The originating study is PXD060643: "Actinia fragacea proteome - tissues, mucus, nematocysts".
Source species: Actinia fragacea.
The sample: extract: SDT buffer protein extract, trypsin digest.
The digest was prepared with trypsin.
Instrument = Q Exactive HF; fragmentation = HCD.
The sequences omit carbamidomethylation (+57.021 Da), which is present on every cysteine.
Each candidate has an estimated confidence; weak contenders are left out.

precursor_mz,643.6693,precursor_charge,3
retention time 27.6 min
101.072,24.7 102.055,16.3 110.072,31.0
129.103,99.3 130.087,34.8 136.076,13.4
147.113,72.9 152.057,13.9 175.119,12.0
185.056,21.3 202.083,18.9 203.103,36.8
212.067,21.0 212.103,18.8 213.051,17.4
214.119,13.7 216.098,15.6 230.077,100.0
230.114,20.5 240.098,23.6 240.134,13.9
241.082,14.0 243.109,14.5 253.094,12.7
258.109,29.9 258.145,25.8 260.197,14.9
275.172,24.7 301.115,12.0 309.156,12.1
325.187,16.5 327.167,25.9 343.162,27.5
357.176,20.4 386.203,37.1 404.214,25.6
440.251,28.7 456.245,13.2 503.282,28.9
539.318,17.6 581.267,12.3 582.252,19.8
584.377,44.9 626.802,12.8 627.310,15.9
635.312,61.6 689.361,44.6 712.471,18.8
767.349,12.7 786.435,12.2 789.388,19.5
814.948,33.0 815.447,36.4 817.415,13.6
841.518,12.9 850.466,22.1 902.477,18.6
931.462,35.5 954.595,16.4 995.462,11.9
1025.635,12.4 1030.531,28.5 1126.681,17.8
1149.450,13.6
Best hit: DNAGSDDKTALEKPNLIK
Assignment confidence: 99%
Alternatives: -
Mods: none
Chemical formula: C81H137N23O31
Calculated monoisotopic mass: 1927.9851 Da
Error: +0.5 ppm
Explained intensity: 43%
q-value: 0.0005
Protein match: Probable protein disulfide-isomerase A4 isoform X1 (LOC116305047, A0A6P8IXX3)
Protein positions: 878-895
Order taken from the database: D1-N2, S5-K8, P14-L16
Fragment matches:
m/z 230.077: b(2)
m/z 129.103: y(1)-H2O
m/z 147.113: y(1)
m/z 584.377: y(5)
m/z 815.447: y(15)++ iso1
m/z 130.087: y(1)-NH3
m/z 814.948: y(15)++
m/z 850.466: y(16)++
m/z 212.067: b(2)-H2O
m/z 202.083: a(2)
m/z 712.471: y(6)
m/z 1126.681: y(10)
m/z 213.051: b(2)-NH3
m/z 325.187: internal-PNL
m/z 954.595: y(8)
m/z 102.055: imm E
m/z 216.098: internal-AGS
m/z 260.197: y(2)
m/z 243.109: internal-NAG
m/z 841.518: y(7)
m/z 1025.635: y(9)
m/z 786.435: y(14)++
m/z 301.115: b(3)